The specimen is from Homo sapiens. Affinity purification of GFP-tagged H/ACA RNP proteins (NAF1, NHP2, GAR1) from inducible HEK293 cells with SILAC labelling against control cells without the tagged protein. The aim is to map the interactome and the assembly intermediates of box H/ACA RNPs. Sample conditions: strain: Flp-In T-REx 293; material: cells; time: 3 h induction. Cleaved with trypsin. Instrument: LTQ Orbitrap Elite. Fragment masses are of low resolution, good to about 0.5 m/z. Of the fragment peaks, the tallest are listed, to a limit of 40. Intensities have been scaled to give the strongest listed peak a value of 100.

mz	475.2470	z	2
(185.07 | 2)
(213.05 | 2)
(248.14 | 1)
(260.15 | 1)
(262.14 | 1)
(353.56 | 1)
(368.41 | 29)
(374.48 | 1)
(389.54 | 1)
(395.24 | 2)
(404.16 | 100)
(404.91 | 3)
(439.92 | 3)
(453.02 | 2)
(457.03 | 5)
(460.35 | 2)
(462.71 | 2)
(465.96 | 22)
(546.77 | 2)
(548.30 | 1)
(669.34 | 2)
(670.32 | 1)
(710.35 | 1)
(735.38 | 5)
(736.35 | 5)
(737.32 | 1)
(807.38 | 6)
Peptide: AAPGYHMAK[Label:2H(4)]
Certainty: very high, 99%
Also possible: none close
Precursor error: +0.5 ppm
Backbone bonds with an ion: 3 of 8
Measured neutral mass: 948.479 Da
Order not fixed by the main ion series: P3-Y5, H6-K9
Matched peaks: y7 = 807.38, y7^2 = 404.16, y8^2 = 439.92, b5 = 460.35, prec-H2O^2 = 465.96